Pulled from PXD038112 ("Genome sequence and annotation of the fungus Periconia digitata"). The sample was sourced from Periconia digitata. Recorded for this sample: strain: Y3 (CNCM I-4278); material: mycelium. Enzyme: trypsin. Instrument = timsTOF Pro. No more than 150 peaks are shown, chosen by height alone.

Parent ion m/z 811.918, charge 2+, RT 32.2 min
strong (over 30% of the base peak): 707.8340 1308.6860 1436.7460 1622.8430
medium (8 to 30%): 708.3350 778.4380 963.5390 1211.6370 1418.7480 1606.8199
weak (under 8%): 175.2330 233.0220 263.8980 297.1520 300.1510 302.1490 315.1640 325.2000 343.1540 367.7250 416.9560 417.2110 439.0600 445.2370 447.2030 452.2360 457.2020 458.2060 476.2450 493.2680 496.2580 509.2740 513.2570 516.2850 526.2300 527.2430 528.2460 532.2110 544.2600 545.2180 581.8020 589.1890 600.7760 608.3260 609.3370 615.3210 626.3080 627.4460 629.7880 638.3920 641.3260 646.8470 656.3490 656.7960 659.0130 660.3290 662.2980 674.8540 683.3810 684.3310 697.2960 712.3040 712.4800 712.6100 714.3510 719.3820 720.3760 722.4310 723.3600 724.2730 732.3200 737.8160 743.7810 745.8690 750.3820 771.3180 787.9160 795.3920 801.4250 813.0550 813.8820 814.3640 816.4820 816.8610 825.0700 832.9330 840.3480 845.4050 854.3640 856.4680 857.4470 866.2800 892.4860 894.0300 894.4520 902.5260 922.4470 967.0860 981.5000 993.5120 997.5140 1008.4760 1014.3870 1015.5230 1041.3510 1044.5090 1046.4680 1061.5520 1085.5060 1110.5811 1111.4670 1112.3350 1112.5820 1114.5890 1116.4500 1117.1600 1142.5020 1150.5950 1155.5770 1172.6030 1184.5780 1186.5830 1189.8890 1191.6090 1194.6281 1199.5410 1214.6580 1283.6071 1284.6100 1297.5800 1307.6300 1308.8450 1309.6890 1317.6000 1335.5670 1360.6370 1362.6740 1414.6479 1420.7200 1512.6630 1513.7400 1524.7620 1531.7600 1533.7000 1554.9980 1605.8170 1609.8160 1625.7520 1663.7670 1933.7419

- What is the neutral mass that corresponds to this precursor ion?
  Taking the proton mass 1.00728 off the m/z and then multiplying by 2 gives 1621.821 Da.

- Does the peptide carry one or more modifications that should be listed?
  No reportable modification.

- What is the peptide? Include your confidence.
  VSQPTFANGLVGGFTK
Estimated probability: 99%

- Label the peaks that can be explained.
  b3-18 297.1520 | b3 315.1640 | internal PTFA 417.2110 | y5 509.2740 | b5 513.2570 | y6 608.3260 | b6 660.3290 | b7-17 714.3510 | y8 778.4380 | b8 845.4050 | y9 892.4860 | y10 963.5390 | b10-18 997.5140 | b10 1015.5230 | y11 1110.5811 | b11 1114.5890 | y12-17 1194.6281 | y12 1211.6370 | y13 1308.6860 | y13 13C 1309.6890 | y14-18 1418.7480 | y14 1436.7460 | prec 1622.8430

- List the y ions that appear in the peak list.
  y5, y6, y8, y9, y10, y11, y12, y13 and y14.

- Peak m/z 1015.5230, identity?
  m/z 1015.5230 is due to b10, that is, the first 10 residues (VSQPTFANGL), charge 1+.

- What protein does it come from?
  Mitochondrial phosphate carrier protein (PDIGIT_LOCUS9679, A0A9W4XT27), residues 163 to 178.